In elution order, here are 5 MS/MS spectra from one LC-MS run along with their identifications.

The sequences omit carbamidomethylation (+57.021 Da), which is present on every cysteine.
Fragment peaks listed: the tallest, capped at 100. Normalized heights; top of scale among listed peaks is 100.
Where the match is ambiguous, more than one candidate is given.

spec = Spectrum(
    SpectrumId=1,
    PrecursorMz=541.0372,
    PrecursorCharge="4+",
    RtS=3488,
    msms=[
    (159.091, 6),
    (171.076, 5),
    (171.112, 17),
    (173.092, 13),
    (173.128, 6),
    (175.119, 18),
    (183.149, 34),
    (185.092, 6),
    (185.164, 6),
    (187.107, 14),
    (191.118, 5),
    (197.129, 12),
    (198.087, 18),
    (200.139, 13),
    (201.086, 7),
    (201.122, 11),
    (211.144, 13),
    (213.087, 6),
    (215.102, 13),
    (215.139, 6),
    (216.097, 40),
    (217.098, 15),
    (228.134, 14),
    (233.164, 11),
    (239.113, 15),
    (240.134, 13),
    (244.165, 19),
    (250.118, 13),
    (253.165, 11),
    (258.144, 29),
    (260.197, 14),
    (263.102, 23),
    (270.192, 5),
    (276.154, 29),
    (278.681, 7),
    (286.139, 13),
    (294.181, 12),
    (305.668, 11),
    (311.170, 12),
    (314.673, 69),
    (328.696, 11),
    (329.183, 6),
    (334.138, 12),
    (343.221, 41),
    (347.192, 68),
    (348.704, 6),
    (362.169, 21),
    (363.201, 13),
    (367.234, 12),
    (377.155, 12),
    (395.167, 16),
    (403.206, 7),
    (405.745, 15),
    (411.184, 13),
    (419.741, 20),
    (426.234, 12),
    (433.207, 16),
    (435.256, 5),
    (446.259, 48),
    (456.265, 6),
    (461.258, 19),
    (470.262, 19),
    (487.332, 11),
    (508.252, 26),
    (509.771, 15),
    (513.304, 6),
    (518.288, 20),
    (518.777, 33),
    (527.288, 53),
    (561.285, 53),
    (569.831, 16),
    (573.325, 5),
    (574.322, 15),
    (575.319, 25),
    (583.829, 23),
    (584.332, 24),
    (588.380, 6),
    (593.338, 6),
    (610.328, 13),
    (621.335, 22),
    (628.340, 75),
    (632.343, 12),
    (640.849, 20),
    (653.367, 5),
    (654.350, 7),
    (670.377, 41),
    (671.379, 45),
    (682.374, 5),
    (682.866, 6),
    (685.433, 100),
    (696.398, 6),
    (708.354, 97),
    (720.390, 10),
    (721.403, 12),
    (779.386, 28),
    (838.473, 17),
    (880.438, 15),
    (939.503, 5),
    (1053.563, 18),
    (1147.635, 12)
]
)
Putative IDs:
- LRKDDPLTNLNTAFDVAEK with an M+1 precursor | 90%
Mods: none | Calculated monoisotopic mass: 2159.1222 Da | Explained intensity: 61% | Bond coverage: 14 of 18 | Taxon: Homo sapiens
Peak labels: 276.154: y2; 347.192: y3; 446.259: y4; 561.285: y5; 708.354: y6; 779.386: y7; 880.438: y8; 270.192: b2; 628.340: b5; 314.673: b5++; 363.201: b6++; 838.473: b7; 419.741: b7++; 470.262: b8++; 1053.563: b9; 527.288: b9++; 583.829: b10++; 640.849: b11++; 258.144: y2-H2O; 329.183: y3-H2O; 253.165: b2-NH3; 610.328: b5-H2O; 305.668: b5-H2O++; 518.777: b9-NH3++; 575.319: b10-NH3++; 632.343: b11-NH3++; 682.374: b12-H2O++; 682.866: b12-NH3++; 171.112: VA internal; 173.092: TA internal; 183.149: PL-CO internal; 185.092: DP-CO internal; 187.107: DV-CO internal; 197.129: LT-H2O internal; 198.087: TN-H2O internal; 200.139: NL-CO internal; 201.086: AE internal; 211.144: PL internal; 213.087: DP internal; 215.102: DV internal; 215.139: LT internal; 216.097: TN internal; 228.134: NL internal; 263.102: FD internal; 286.139: DVA internal; 334.138: AFD internal; 362.169: FDV internal; 426.234: PLTN internal; 433.207: AFDV internal; 584.332: b10++ isotope

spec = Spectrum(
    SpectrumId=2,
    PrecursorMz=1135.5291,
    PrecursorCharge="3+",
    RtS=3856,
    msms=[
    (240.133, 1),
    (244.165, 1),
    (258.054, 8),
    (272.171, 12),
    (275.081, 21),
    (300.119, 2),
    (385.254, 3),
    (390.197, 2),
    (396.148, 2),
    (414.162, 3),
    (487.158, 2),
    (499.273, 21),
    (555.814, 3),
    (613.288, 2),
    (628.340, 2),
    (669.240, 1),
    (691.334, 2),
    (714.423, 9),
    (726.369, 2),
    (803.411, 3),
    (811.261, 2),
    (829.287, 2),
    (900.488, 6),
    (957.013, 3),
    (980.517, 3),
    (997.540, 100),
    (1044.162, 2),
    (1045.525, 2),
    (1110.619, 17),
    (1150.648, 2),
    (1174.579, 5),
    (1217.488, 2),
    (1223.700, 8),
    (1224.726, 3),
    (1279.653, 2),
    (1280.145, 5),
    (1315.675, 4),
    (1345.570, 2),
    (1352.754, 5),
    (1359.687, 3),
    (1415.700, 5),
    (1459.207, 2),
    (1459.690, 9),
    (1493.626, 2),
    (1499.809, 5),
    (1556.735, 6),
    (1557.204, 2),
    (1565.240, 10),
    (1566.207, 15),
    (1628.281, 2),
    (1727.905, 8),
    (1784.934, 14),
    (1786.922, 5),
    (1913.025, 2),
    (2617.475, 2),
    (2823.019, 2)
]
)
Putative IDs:
- CNPDSNSANCLEEKGPMFELLPGESNKIPR with an M+1 precursor | 90%
Mods: only the fixed ones | Calculated monoisotopic mass: 3402.5643 Da | Explained intensity: 79% | Bond coverage: 16 of 29 | Taxon: Homo sapiens
Peak labels: 272.171: y2; 385.254: y3; 714.423: y6; 900.488: y8; 997.540: y9; 499.273: y9++; 1110.619: y10; 555.814: y10++; 1223.700: y11; 1352.754: y12; 1499.809: y13; 1727.905: y15; 1784.934: y16; 1913.025: y17; 957.013: y17++; 1279.653: y22++; 1415.700: y25++; 1459.207: y26++; 1565.240: y28++; 275.081: b2; 487.158: b4; 1345.570: b24++; 980.517: y9-NH3; 1556.735: y28-NH3++; 258.054: b2-NH3; 829.287: b8-NH3; 300.119: PDS internal; 414.162: NPDS internal; 613.288: PGESNK internal; 1280.145: y22++ isotope

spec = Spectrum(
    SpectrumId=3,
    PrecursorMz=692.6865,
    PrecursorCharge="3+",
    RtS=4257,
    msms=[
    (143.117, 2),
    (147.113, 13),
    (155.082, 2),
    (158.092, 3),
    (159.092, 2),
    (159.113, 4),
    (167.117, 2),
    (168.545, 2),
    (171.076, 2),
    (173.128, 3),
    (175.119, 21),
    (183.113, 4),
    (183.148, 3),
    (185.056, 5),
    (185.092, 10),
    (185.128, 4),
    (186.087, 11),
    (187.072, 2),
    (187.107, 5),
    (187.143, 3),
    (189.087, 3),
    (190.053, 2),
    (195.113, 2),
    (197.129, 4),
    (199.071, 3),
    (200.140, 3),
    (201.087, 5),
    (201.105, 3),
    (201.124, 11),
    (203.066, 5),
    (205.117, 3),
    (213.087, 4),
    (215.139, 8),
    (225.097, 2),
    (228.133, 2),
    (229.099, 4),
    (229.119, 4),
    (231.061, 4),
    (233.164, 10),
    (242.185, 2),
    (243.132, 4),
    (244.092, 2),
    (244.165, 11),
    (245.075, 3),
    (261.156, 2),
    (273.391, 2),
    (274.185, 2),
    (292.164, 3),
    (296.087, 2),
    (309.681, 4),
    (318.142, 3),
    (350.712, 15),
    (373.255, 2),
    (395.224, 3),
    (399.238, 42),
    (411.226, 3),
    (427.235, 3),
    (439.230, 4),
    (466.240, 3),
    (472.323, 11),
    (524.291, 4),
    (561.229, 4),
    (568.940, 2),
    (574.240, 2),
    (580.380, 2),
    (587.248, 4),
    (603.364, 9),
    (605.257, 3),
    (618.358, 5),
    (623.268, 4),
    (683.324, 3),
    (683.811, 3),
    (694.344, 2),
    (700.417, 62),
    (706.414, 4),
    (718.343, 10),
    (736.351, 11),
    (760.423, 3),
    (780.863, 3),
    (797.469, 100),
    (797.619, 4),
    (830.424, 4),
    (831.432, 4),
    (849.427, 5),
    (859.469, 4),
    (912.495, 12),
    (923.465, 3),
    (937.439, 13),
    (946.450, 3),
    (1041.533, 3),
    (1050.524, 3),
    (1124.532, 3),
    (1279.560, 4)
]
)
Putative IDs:
- DDYKTLINAEDPPMVVVR with an M+1 precursor | 85%
- anything else | 15%
Mods: none | Calculated monoisotopic mass: 2074.0405 Da | Explained intensity: 65% | Bond coverage: 13 of 17 | Taxon: Homo sapiens
Peak labels: 175.119: y1; 274.185: y2; 373.255: y3; 472.323: y4; 603.364: y5; 700.417: y6; 350.712: y6++; 797.469: y7; 399.238: y7++; 912.495: y8; 1041.533: y9; 231.061: b2; 623.268: b5; 736.351: b6; 849.427: b7; 158.092: y1-NH3; 605.257: b5-H2O; 718.343: b6-H2O; 946.450: b8-NH3; 203.066: a2; 167.117: PP-CO internal; 185.092: DP-CO internal; 186.087: NA internal; 187.143: TL-CO internal; 195.113: PP internal; 197.129: TL-H2O internal; 200.140: IN-CO internal; 201.087: AE internal; 201.105: PM-CO internal; 213.087: DP internal; 215.139: TL internal; 228.133: IN internal; 229.099: PM internal; 245.075: ED internal; 292.164: YK internal; 427.235: PMVV internal; 524.291: PPMVV internal

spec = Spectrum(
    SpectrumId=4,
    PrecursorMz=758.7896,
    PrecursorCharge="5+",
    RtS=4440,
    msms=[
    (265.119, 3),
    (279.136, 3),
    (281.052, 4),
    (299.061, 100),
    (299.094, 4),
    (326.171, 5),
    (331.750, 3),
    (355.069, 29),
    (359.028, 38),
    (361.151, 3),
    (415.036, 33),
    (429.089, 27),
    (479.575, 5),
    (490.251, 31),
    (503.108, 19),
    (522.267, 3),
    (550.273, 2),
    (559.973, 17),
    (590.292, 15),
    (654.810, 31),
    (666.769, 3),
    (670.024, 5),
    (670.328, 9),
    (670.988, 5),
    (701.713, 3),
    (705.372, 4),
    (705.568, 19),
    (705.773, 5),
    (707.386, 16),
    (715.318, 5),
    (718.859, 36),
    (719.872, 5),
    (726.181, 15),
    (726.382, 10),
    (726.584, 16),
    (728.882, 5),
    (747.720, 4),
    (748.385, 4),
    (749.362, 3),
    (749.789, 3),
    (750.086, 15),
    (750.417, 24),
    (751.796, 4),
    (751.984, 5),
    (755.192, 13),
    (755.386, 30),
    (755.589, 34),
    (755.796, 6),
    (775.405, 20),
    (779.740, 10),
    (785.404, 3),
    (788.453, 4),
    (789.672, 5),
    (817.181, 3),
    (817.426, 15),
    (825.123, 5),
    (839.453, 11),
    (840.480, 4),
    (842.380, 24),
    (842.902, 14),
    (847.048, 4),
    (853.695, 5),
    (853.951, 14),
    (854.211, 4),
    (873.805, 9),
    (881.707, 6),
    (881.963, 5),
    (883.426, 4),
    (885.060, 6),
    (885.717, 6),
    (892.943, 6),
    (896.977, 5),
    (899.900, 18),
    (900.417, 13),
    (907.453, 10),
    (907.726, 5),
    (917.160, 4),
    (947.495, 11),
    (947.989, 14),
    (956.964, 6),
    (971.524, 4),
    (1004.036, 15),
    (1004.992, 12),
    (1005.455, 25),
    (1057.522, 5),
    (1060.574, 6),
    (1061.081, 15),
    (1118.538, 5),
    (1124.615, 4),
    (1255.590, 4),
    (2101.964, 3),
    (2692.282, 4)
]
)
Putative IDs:
- YSQKEDKYEEEIKILTDKLKEAETRAEFAER | 90%
Mods: none | Calculated monoisotopic mass: 3788.9109 Da | Explained intensity: 42% | Bond coverage: 15 of 30 | Taxon: Homo sapiens
Peak labels: 522.267: y4; 490.251: y8++; 590.292: y10++; 654.810: y11++; 718.859: y12++; 479.575: y12+++; 775.405: y13++; 839.453: y14++; 559.973: y14+++; 896.977: y15++; 947.495: y16++; 1004.036: y17++; 1060.574: y18++; 707.386: y18+++; 1124.615: y19++; 750.086: y19+++; 873.805: y22+++; 726.181: y30^5; 715.318: b11++; 747.720: b18+++; 785.404: b19+++; 361.151: b3-H2O; 883.426: b14-H2O++; 755.192: p-H2O^5; 755.386: p-NH3^5; 726.382: y30^5 isotope; 726.584: y30^5 2nd isotope; 750.417: y19+++ isotope; 755.589: p-NH3^5 isotope; 755.796: p-NH3^5 2nd isotope; 947.989: y16++ isotope; 1061.081: y18++ isotope

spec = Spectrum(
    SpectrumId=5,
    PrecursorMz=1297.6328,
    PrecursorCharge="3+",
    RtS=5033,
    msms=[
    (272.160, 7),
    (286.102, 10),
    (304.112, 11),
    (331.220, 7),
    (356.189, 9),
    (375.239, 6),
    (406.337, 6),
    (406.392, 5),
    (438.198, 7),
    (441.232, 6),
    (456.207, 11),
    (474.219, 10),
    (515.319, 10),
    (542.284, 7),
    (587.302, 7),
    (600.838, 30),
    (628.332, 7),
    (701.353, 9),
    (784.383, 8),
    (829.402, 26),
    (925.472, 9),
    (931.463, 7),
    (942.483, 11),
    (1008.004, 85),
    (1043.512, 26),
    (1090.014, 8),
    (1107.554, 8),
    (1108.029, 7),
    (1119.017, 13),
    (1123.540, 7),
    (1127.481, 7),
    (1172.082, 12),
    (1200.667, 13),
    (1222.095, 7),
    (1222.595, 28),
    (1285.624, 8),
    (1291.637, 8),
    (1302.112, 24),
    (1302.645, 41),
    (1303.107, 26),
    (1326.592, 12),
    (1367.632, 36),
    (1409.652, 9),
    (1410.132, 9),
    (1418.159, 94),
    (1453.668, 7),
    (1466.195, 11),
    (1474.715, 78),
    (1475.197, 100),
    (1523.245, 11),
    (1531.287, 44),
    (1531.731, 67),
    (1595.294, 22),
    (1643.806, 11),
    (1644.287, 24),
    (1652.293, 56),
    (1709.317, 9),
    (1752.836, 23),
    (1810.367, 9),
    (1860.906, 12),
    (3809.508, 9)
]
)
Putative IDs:
- AVTDSINQLITMCTQQAPGQKECDNALRELETVR with an M+1 precursor | 90%
Mods: only the fixed ones | Calculated monoisotopic mass: 3888.8768 Da | Explained intensity: 62% | Bond coverage: 16 of 33 | Taxon: Homo sapiens
Peak labels: 375.239: y3; 1200.667: y10; 600.838: y10++; 1860.906: y15; 1008.004: y17++; 1043.512: y18++; 1107.554: y19++; 1222.095: y21++; 1302.112: y22++; 1367.632: y23++; 1418.159: y24++; 1474.715: y25++; 1595.294: y27++; 1652.293: y28++; 272.160: b3; 474.219: b5; 587.302: b6; 701.353: b7; 829.402: b8; 942.483: b9; 1409.652: y24-NH3++; 1466.195: y25-NH3++; 1643.806: y28-NH3++; 456.207: b5-H2O; 925.472: b9-NH3; 1531.731: b14-NH3; 1291.637: p-NH3+++; 286.102: TDS-H2O internal; 304.112: TDS internal; 356.189: INQ internal; 1222.595: y21++ isotope

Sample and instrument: The sample derives from Homo sapiens. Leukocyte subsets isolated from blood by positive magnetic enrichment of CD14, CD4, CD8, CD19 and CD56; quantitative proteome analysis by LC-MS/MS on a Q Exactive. Experimental condition: clinical group: rheumatoid arthritis; material: CD4+ T cells; method: LC-MS/MS Q Exactive. Digestion enzyme: trypsin. Peptides were fragmented with HCD.